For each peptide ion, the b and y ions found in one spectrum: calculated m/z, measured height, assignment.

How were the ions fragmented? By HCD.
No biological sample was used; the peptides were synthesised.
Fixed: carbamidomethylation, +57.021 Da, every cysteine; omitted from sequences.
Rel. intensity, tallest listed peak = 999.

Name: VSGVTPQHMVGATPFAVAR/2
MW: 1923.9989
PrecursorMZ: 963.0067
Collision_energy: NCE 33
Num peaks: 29
175.119 211 y1
187.108 48 b2
244.129 170 b3
246.156 79 y2
343.198 85 b4
345.224 49 y3
416.262 50 y4
444.245 63 b5
628.832 264 y12(2+)
660.383 292 y6
669.357 33 b7
741.388 275 y14(2+)
761.430 198 y7
791.912 99 y15(2+)
806.416 118 b8
832.468 141 y8
869.956 34 y17(2+)
889.489 999 y9
913.473 70 y18(2+)
937.456 157 b9
988.557 917 y10
1036.524 66 b10
1119.598 719 y11
1164.583 33 b12
1256.657 479 y12
1265.631 55 b13
1384.715 115 y13
1481.768 737 y14
1582.816 74 y15

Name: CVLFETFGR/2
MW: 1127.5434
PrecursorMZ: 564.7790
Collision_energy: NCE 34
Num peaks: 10
175.119 193 y1
232.140 38 y2
260.106 480 b2
373.190 99 b3
379.209 45 y3
480.257 204 y4
609.299 254 y5
756.367 600 y6
869.452 999 y7
968.520 61 y8

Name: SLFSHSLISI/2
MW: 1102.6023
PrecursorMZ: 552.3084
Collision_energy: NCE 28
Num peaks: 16
110.071 50 imm H
132.102 350 y1
201.123 250 b2
219.134 999 y2
332.218 30 y3
348.192 10 b3
386.703 30 b7(2+)
443.245 40 b8(2+)
486.761 60 b9(2+)
572.283 110 b5
659.315 130 b6
756.425 30 y7
772.399 559 b7
885.483 719 b8
903.493 170 y8
972.515 200 b9

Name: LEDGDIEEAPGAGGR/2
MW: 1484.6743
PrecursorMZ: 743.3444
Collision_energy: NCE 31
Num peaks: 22
175.119 20 y1
232.140 20 y2
243.134 360 b2
289.162 90 y3
358.161 120 b3
360.199 30 y4
415.182 40 b4
417.220 70 y5
514.273 999 y6
530.209 300 b5
585.310 519 y7
643.293 50 b6
714.353 519 y8
772.336 30 b7
843.396 899 y9
901.379 20 b8
956.480 340 y10
972.416 10 b9
1071.506 100 y11
1128.528 170 y12
1243.555 370 y13
1372.598 30 y14

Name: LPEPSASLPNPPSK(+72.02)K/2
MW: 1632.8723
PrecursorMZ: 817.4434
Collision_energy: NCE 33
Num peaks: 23
147.113 164 y1
211.144 264 b2
340.187 265 b3
347.229 75 y2
420.235 54 y7(2+)
434.261 51 y3
437.239 17 b4
531.314 118 y4
595.309 28 b6
628.366 999 y5
647.854 259 y12(2+)
682.341 60 b7
742.409 56 y6
760.901 64 y14(2+)
795.425 69 b8
839.462 830 y7
952.546 98 y8
1006.520 97 b10
1039.578 174 y9
1110.615 87 y10
1197.647 122 y11
1294.700 577 y12
1423.743 109 y13

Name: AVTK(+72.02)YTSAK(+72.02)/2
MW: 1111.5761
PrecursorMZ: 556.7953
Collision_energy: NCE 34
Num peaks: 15
171.113 135 b2
219.134 999 y1
272.160 54 b3
290.171 377 y2
377.203 95 y3
412.213 20 b7(2+)
421.219 4 y6(2+)
472.277 59 b4
478.251 53 y4
635.340 33 b5
641.314 28 y5
823.420 15 b7
841.430 6 y6
894.457 12 b8
942.478 19 y7

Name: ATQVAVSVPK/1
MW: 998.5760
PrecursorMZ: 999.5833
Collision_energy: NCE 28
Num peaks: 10
244.166 368 y2
301.151 237 b3
400.219 552 b4
430.266 631 y4
471.256 999 b5
529.334 263 y5
570.325 894 b6
600.372 237 y6
657.357 526 b7
756.425 263 b8

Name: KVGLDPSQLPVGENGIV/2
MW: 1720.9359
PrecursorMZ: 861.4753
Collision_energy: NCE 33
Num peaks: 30
118.086 10 y1
228.171 26 b2
231.170 57 y2
285.192 18 b3
398.276 64 b4
413.227 10 b8(2+)
469.769 14 b9(2+)
513.303 460 b5
518.295 57 b10(2+)
567.830 27 b11(2+)
588.299 24 y6
596.340 27 b12(2+)
610.356 16 b6
660.862 40 b13(2+)
687.367 11 y7
697.388 31 b7
717.883 15 b14(2+)
746.394 309 b15(2+)
784.420 265 y8
825.446 225 b8
897.504 39 y9
938.531 999 b9
1035.583 46 b10
1134.652 424 b11
1191.673 74 b12
1209.647 24 y12
1320.716 116 b13
1324.674 12 y13
1434.759 29 b14
1491.780 157 b15

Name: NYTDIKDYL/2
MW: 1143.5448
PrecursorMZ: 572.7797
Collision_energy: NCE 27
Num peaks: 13
132.102 210 y1
278.114 450 b2
295.165 70 y2
379.161 80 b3
494.188 40 b4
515.758 30 y8(2+)
538.287 310 y4
651.371 300 y5
766.398 340 y6
850.394 130 b7
867.446 999 y7
1013.457 100 b8
1030.509 50 y8

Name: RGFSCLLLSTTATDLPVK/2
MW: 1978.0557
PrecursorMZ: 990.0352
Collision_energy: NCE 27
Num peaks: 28
147.113 140 y1
246.181 40 y2
343.234 999 y3
456.318 539 y4
571.345 40 y5
608.261 30 b5
672.393 30 y6
704.866 30 b13(2+)
721.345 50 b6
743.430 20 y7
762.380 70 b14(2+)
818.922 40 b15(2+)
834.429 130 b7
844.477 30 y8
867.448 10 b16(2+)
945.525 30 y9
947.513 240 b8
1032.557 70 y10
1034.545 70 b9
1135.593 70 b10
1145.641 30 y11
1236.641 50 b11
1307.678 50 b12
1408.725 50 b13
1523.752 729 b14
1636.836 569 b15
1822.962 10 y17
1832.958 50 b17

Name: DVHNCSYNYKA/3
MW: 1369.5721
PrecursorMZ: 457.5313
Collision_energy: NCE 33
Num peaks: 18
215.103 70 b2
218.150 999 y2
233.606 30 b4(2+)
248.132 10 y4(2+)
313.621 120 b5(2+)
329.663 50 y5(2+)
352.162 509 b3
357.137 40 b6(2+)
381.213 480 y3
466.204 460 b4
495.256 759 y4
578.746 40 y9(2+)
626.235 300 b5
658.320 280 y5
713.267 270 b6
745.352 50 y6
876.331 20 b7
990.373 20 b8

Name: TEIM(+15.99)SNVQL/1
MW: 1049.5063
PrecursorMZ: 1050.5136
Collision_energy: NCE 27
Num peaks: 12
231.098 110 b2
260.160 110 y2
344.182 200 b3
359.229 40 y3
491.217 380 b4
560.304 40 y5
578.249 120 b5
692.292 300 b6
707.339 70 y6
791.360 999 b7
820.423 80 y7
919.419 120 b8